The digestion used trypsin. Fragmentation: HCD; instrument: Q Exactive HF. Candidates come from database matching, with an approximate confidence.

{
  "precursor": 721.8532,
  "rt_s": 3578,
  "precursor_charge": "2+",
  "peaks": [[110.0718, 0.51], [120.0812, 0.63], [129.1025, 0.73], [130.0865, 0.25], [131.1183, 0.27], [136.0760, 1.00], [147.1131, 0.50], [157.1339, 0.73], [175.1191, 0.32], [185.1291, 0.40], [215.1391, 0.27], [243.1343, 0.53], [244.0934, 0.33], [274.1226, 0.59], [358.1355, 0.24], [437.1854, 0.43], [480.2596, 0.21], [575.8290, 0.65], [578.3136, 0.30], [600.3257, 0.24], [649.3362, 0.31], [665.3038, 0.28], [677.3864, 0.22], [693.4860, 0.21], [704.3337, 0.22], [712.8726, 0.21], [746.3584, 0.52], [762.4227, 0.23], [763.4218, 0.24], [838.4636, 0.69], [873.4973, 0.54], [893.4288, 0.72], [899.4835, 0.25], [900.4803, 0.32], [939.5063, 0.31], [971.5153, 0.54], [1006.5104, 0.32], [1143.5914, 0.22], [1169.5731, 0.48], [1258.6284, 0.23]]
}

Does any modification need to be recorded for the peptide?
Yes, as follows: carbamidomethylation on C2.

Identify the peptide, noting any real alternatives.
IC[Carbamidomethyl]YIFHETFGR (90%)

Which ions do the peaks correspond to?
110.07 (imm. H); 120.08 (imm. F); 136.08 (imm. Y); 175.12 (y1); 274.12 (b2); 437.19 (b3); 480.26 (y4); 665.30 (y10^2+); 746.36 (y6); 893.43 (y7); 1006.51 (y8); 1169.57 (y9)

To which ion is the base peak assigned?
Identity of m/z 136.0760: imm. Y - the immonium ion of tyrosine.